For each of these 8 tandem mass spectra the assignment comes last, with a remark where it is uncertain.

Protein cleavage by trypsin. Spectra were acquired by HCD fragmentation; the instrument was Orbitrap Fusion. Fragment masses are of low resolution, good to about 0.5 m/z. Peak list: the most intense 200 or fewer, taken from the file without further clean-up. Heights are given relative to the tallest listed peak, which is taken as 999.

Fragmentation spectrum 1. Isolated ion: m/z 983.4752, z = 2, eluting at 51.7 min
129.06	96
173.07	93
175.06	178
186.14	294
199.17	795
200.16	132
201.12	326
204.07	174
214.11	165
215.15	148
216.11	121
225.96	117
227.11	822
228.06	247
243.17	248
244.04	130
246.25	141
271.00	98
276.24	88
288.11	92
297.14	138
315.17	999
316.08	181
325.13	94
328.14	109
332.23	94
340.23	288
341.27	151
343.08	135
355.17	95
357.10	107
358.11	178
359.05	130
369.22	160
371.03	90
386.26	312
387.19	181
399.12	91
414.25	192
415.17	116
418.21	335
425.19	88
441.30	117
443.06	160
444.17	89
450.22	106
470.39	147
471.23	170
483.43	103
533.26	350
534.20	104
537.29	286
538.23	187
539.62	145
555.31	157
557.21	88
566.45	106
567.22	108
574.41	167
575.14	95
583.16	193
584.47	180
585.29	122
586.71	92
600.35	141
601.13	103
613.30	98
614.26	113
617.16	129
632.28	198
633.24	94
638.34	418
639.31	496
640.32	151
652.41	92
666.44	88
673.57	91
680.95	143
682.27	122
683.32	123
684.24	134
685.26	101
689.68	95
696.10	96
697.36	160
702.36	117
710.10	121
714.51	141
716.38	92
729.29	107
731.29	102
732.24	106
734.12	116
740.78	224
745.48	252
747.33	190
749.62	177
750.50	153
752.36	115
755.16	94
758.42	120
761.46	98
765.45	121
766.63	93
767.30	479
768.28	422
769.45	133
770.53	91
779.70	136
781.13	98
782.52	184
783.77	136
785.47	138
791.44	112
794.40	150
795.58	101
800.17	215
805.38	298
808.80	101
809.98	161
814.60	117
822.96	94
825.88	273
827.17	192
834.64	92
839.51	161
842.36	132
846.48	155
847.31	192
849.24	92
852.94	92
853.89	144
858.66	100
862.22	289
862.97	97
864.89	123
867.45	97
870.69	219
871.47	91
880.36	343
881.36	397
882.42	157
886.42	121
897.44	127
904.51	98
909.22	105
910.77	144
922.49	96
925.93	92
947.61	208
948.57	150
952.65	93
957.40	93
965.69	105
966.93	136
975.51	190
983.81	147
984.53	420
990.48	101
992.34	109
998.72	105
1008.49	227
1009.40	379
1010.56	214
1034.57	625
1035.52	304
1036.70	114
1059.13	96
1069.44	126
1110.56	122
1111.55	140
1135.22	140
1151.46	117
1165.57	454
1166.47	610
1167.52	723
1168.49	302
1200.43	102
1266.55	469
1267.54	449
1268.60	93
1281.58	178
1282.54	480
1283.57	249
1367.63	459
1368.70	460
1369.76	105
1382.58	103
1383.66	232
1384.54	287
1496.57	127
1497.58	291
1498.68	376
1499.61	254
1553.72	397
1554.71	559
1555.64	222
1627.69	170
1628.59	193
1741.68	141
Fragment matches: 175.06 [y1+ +R] | 276.24 [y2+ +T] | 450.22 [y3+ +C[+71.0371]] | 537.29 [y4+ +S] | 638.34 [y5+ +T] | 767.30 [y6+ +E] | 880.36 [y7+ +L] | 1008.49 [y8+ +Q] | 1166.47 [y10+ +GT] | 1281.58 [y11+ +D] | 1382.58 [y12+ +T] | 1497.58 [y13+ +D] | 227.11 [b2+ +LI] | 340.23 [b3+ +L] | 1069.44 [b10-NH3+] | 1498.68 [b14-H2O+] | 199.17 [a2+] | 441.30 [a4+]
Hits: {"LILEDTDGTQLETSC[+71.0371]TR": "70%"}

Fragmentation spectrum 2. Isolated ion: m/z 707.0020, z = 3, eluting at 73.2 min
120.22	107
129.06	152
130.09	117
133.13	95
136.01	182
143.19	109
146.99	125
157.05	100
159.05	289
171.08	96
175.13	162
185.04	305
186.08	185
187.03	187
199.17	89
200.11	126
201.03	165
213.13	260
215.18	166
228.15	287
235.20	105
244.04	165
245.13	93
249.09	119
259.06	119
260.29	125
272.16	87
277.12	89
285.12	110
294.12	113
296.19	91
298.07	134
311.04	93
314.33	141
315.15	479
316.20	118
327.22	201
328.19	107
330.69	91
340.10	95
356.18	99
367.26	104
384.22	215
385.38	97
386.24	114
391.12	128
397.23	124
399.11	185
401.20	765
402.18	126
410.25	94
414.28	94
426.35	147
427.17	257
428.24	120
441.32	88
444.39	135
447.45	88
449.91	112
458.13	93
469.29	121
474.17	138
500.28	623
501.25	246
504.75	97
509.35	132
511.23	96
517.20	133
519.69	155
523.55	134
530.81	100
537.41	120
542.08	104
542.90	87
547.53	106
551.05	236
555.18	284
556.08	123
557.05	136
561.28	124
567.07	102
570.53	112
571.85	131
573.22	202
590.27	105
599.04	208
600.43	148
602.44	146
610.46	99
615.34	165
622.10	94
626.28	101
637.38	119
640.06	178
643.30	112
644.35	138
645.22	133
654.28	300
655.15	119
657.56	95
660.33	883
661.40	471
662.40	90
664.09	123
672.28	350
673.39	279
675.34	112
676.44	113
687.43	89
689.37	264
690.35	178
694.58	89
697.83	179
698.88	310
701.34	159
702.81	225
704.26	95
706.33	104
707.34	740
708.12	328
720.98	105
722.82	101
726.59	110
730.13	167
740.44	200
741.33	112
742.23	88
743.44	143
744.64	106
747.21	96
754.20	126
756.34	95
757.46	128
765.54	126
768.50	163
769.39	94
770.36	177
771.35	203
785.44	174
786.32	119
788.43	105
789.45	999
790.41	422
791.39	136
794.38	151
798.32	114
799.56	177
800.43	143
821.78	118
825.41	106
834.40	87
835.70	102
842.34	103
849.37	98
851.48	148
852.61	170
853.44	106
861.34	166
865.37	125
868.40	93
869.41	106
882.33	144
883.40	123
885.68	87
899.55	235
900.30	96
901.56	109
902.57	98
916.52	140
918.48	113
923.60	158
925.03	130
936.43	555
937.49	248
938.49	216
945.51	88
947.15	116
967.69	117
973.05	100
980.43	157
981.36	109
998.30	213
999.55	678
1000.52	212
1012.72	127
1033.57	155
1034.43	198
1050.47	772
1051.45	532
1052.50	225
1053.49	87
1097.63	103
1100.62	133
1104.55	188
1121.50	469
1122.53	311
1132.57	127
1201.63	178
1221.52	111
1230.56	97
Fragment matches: none
Hits: no peptide assigned

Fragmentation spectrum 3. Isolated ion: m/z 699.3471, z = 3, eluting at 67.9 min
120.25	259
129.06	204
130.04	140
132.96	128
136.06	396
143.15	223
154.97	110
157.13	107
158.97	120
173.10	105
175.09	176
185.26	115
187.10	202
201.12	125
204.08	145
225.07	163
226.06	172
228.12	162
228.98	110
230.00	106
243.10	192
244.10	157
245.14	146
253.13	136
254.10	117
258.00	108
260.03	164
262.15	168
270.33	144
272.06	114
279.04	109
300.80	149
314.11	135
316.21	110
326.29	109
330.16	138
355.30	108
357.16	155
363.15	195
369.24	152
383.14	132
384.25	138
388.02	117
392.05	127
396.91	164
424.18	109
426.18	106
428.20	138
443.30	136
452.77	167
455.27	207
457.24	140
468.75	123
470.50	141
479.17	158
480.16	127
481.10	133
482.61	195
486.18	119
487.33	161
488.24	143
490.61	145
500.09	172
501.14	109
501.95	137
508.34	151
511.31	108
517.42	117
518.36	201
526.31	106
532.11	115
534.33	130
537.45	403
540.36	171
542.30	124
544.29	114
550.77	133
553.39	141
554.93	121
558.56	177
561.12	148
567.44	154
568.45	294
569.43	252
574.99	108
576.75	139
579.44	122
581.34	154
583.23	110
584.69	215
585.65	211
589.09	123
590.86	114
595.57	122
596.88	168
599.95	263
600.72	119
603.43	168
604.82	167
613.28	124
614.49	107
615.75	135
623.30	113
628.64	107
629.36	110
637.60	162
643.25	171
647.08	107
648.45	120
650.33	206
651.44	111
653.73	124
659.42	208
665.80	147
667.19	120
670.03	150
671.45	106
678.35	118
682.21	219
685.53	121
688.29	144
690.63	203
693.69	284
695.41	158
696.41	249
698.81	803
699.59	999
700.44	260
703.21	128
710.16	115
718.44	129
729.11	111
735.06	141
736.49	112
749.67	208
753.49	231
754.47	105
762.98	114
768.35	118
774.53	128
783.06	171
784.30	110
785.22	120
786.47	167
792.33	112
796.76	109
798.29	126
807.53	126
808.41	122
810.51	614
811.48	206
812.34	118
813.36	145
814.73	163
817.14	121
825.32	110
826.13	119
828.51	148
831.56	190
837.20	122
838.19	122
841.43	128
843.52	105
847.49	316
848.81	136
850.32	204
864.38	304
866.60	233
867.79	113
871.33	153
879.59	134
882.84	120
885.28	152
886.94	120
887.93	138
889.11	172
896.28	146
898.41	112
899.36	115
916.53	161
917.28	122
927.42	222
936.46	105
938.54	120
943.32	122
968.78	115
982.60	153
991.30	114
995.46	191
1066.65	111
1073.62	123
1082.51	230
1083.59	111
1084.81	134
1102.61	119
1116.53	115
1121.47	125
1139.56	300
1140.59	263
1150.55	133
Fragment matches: 262.15 [y2+ +DK] | 363.15 [y3+ +T] | 650.33 [y5+ +LC[+71.0371]] | 864.38 [y7+ +DV] | 995.46 [y8+ +M] | 1082.51 [y9+ +S] | 1139.56 [y10+ +G] | 270.33 [b2+ +RL] | 384.25 [b3+ +N] | 455.27 [b4+ +A] | 568.45 [b5+ +I] | 696.41 [b6+ +Q] | 810.51 [b7+ +N] | 693.69 [parent-H2O+++] | 120.25 [F immonium] | 651.44 [y5+ isotope] | 811.48 [b7+ isotope] | 1083.59 [y9+ isotope] | 1140.59 [y10+ isotope]
Hits: {"RLNAIQNFGSMDVLC[+71.0371]TDK": "75%"}

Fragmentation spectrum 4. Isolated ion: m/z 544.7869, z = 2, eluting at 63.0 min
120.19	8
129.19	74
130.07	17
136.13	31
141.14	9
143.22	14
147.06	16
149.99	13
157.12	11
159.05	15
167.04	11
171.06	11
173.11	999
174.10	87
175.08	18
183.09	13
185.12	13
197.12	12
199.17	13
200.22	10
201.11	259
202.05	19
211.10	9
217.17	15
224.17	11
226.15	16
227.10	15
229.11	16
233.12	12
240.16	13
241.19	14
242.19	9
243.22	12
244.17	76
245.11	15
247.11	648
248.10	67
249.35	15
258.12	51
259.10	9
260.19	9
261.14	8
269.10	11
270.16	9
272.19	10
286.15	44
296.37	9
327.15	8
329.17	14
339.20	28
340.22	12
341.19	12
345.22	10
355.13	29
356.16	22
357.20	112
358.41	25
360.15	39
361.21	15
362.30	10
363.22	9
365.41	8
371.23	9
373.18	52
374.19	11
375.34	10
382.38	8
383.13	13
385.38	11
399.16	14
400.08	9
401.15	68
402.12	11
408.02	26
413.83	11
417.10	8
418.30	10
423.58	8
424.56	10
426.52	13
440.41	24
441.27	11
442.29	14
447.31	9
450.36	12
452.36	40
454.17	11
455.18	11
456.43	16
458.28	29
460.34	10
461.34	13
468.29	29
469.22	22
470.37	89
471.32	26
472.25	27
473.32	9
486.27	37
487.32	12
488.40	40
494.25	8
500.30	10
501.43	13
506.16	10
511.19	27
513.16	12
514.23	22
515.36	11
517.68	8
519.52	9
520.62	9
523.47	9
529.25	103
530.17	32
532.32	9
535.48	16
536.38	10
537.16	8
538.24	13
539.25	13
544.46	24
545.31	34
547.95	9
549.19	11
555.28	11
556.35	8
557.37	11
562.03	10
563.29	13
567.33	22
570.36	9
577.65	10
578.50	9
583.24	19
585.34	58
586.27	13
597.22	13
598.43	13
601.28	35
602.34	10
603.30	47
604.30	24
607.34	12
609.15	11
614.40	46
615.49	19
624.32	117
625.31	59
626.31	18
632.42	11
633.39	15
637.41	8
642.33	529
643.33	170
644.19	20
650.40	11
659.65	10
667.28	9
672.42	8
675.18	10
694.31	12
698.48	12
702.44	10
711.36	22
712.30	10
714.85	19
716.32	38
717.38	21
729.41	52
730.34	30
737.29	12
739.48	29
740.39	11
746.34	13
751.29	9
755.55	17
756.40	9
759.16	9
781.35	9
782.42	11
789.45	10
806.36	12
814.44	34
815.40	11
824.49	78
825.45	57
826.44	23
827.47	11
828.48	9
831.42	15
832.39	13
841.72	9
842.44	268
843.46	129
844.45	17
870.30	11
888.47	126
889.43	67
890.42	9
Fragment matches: 247.11 [y2+ +PM] | 360.15 [y3+ +L] | 488.40 [y4+ +K] | 603.30 [y5+ +D] | 716.32 [y6+ +L] | 888.47 [y8+ +GD] | 201.11 [b2+ +SL] | 258.12 [b3+ +G] | 373.18 [b4+ +D] | 486.27 [b5+ +L] | 601.28 [b6+ +D] | 729.41 [b7+ +K] | 842.44 [b8+ +L] | 585.34 [y5-H2O+] | 355.13 [b4-H2O+] | 468.29 [b5-H2O+] | 711.36 [b7-H2O+] | 824.49 [b8-H2O+] | 173.11 [a2+] | 458.28 [a5+] | 470.37 [y4-H2O+ or b9++] | 374.19 [b4+ isotope] | 487.32 [b5+ isotope] | 586.27 [y5-H2O+ isotope] | 602.34 [b6+ isotope] | 604.30 [y5+ isotope] | 712.30 [b7-H2O+ isotope] | 717.38 [y6+ isotope] | 730.34 [b7+ isotope] | 843.46 [b8+ isotope] | 889.43 [y8+ isotope]
Hits: {"SLGDLDKLPM": "99%"}
Elemental formula: C47H81N11O16S; Calculated monoisotopic mass: 1087.5583 Da

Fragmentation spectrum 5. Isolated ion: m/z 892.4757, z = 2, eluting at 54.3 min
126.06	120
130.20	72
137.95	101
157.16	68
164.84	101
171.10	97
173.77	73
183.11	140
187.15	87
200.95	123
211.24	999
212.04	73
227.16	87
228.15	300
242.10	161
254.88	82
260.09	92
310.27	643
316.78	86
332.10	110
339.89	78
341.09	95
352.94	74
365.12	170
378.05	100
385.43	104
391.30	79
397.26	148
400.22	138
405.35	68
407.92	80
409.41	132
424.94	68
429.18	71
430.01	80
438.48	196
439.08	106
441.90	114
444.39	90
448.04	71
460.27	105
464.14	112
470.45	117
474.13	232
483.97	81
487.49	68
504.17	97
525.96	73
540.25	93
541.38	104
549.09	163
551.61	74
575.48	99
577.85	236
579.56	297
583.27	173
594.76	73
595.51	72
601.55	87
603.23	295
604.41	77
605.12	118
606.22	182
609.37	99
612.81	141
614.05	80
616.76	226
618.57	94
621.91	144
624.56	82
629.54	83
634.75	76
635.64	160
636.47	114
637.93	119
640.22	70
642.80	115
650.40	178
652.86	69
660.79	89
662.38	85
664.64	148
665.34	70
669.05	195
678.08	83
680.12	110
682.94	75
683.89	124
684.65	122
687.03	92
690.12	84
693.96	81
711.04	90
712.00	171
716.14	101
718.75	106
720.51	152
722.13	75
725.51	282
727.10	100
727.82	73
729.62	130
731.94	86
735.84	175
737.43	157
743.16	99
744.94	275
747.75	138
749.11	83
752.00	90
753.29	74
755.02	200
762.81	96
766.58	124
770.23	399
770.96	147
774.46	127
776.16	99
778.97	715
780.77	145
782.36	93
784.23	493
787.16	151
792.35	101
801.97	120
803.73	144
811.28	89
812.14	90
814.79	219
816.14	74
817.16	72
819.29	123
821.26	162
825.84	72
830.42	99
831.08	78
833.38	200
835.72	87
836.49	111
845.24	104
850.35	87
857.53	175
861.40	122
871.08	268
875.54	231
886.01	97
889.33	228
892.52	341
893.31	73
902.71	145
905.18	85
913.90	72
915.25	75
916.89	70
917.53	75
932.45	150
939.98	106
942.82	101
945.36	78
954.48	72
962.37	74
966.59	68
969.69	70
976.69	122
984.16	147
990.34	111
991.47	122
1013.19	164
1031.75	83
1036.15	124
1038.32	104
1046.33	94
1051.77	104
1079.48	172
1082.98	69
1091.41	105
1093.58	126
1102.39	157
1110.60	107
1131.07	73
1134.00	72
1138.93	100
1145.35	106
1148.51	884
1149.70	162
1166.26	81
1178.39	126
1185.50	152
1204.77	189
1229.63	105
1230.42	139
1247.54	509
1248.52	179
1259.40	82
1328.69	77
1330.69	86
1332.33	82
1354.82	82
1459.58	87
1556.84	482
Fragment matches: none
Hits: unidentified

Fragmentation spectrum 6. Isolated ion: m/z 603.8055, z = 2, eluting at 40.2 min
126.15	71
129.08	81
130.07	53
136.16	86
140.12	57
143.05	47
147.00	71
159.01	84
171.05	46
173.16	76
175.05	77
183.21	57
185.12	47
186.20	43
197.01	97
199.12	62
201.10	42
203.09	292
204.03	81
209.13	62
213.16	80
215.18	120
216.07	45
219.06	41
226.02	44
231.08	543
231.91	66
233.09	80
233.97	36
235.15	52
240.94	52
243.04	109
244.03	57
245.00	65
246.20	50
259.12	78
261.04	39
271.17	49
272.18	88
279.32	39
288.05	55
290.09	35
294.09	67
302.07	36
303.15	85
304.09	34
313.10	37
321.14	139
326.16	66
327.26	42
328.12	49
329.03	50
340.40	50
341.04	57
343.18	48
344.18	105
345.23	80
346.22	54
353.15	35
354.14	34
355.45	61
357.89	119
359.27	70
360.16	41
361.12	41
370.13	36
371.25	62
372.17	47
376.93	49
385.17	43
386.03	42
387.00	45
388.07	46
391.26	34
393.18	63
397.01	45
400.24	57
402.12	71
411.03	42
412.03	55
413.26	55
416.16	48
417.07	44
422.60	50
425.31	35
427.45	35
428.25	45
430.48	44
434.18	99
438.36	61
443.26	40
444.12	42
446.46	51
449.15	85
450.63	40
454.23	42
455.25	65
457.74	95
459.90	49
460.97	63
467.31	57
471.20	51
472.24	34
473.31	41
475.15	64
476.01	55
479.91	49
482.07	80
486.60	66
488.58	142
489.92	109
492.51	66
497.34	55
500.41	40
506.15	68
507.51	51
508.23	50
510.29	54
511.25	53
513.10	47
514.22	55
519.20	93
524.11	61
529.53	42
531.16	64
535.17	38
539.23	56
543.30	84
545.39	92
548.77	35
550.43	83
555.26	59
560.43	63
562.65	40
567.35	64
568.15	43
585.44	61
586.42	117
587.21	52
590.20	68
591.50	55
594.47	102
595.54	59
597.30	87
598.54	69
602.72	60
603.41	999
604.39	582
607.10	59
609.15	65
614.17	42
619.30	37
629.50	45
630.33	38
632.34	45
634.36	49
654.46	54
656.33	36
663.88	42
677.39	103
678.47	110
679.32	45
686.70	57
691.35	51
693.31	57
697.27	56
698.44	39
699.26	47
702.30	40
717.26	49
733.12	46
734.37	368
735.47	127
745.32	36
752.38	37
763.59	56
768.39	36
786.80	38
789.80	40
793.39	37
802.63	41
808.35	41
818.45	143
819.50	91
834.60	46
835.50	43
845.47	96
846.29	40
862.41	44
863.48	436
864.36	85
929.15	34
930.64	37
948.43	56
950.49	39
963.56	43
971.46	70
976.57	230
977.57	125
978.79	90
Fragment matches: 147.00 [y1+ +K] | 321.14 [y2+ +C[+71.0371]] | 434.18 [y3+ +L] | 677.39 [y6+ +SGV] | 734.37 [y7+ +G] | 863.48 [y8+ +E] | 976.57 [y9+ +I] | 231.08 [b2+ +TE] | 344.18 [b3+ +I] | 473.31 [b4+ +E] | 129.08 [y1-H2O+] | 303.15 [y2-H2O+] | 326.16 [b3-H2O+] | 455.25 [b4-H2O+] | 656.33 [b7-H2O+] | 203.09 [a2+] | 745.32 [a8+] | 735.47 [y7+ isotope] | 864.36 [y8+ isotope] | 977.57 [y9+ isotope]
Hits: {"TEIEGSGVLC[+71.0371]K": "90%"}
Elemental formula: C50H87N13O19S; Calculated monoisotopic mass: 1205.5962 Da

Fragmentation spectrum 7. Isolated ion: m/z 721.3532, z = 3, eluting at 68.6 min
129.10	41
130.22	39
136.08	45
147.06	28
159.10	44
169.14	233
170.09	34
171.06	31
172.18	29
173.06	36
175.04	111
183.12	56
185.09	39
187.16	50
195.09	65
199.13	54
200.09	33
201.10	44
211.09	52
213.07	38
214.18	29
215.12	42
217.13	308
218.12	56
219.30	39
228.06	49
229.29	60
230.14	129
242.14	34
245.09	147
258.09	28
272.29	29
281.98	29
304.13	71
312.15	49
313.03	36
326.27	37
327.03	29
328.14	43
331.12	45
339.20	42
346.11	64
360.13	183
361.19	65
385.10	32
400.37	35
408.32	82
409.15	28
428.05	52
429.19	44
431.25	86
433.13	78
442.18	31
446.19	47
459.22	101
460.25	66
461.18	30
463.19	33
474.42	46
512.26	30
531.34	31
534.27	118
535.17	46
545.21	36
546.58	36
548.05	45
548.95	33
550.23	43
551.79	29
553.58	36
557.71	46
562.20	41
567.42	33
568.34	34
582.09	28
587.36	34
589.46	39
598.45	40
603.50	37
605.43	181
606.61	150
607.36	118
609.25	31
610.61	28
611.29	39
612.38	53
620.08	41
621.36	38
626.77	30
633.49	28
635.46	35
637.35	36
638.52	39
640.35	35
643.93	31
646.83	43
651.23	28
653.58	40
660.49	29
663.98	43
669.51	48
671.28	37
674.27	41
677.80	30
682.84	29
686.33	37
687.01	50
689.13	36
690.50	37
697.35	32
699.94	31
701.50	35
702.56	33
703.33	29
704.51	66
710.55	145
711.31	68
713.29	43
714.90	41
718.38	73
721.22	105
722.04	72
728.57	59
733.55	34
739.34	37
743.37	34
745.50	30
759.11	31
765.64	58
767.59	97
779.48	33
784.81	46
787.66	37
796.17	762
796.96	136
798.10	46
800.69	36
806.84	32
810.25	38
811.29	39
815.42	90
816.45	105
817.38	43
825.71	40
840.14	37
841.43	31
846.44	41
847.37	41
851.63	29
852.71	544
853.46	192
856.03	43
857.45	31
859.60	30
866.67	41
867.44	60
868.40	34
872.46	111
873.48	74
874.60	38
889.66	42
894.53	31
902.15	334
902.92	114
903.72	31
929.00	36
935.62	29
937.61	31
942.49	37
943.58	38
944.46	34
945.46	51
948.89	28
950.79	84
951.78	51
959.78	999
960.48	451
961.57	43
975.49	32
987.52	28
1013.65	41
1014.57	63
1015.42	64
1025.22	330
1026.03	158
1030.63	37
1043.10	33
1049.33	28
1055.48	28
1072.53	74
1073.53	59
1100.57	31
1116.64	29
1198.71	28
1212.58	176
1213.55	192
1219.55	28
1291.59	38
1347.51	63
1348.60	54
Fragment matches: 175.04 [y1+ +R] | 304.13 [y2+ +E] | 534.27 [y4+ +TE] | 718.38 [y6+ +IA] | 815.42 [y7+ +P] | 408.32 [y7++] | 872.46 [y8+ +G] | 710.55 [y13++] | 767.59 [y14++ +N] | 796.17 [y15++ +G] | 852.71 [y16++ +L] | 902.15 [y17++ +V] | 959.78 [y18++ +D] | 1025.22 [y19++ +M] | 245.09 [b2+ +IM] | 360.13 [b3+ +D] | 459.22 [b4+ +V] | 230.14 [b4++] | 743.37 [b7+ +LGN] | 1219.55 [b11+] | 217.13 [a2+] | 431.25 [a4+] | 605.43 [y11++ or y5+] | 361.19 [b3+ isotope] | 535.17 [y4+ isotope] | 873.48 [y8+ isotope]
Hits: {"IMDVLGNPIDEAGPIATEER with a sodium ion in place of a proton (+21.982 Da) (unlocalised)": "90%"}

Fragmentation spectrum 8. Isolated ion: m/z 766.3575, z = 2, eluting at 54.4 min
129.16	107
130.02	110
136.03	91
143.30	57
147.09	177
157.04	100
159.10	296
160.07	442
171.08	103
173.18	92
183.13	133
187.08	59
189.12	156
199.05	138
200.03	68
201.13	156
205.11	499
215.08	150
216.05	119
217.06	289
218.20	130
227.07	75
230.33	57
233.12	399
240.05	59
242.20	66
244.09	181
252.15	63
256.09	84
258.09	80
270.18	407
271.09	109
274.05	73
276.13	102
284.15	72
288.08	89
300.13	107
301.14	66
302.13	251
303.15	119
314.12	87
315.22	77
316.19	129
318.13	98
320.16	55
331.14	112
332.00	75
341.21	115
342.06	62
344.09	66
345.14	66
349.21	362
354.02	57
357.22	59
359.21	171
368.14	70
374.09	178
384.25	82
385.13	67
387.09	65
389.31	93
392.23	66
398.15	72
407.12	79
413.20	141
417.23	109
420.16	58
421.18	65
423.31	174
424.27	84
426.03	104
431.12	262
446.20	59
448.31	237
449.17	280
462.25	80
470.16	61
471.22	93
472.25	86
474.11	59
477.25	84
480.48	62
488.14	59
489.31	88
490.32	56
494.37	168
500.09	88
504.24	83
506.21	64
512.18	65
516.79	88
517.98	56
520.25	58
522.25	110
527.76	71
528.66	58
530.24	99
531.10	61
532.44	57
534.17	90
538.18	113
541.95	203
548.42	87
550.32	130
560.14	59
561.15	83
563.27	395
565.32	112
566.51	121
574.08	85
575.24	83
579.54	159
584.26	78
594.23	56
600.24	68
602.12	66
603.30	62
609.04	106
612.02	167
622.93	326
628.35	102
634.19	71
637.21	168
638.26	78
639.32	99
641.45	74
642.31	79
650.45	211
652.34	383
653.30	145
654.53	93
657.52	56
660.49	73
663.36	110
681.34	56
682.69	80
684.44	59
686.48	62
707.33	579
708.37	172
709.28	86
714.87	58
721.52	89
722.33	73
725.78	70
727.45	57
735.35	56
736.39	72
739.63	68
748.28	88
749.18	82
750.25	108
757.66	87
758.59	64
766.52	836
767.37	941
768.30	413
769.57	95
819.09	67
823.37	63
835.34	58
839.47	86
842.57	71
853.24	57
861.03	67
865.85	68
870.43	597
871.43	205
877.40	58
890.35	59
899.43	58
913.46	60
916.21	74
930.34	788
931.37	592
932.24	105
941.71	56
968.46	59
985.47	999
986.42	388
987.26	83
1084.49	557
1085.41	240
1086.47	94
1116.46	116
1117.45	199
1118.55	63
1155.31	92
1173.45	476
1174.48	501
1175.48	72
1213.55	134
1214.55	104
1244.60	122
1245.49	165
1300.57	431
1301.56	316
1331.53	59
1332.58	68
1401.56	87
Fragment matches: 147.09 [y1+ +K] | 276.13 [y2+ +E] | 423.31 [y3+ +F] | 494.37 [y4+ +A] | 565.32 [y5+ +A] | 652.34 [y6+ +S] | 384.25 [y7++ +N[+0.9840]] | 930.34 [y8+ +Y] | 1116.46 [y9+ +W] | 1173.45 [y10+ +G] | 1244.60 [y11+ +A] | 622.93 [y11++] | 1331.53 [y12+ +S] | 201.13 [b2+ +LS] | 288.08 [b3+ +S] | 359.21 [b4+ +A] | 602.12 [b6+ +GW] | 129.16 [y1-H2O+] | 258.09 [y2-H2O+] | 477.25 [y4-NH3+] | 913.46 [y8-NH3+] | 183.13 [b2-H2O+] | 270.18 [b3-H2O+] | 341.21 [b4-H2O+] | 398.15 [b5-H2O+] | 584.26 [b6-H2O+] | 173.18 [a2+] | 331.14 [a4+] | 757.66 [parent-H2O++] | 136.03 [Y immonium] | 159.10 [W immonium] | 653.30 [y6+ isotope] | 931.37 [y8+ isotope]
Hits: {"LSSAGWYN[+0.9840]SAAFEK": "95%"}
Elemental formula: C70H98N16O23; Calculated monoisotopic mass: 1530.6991 Da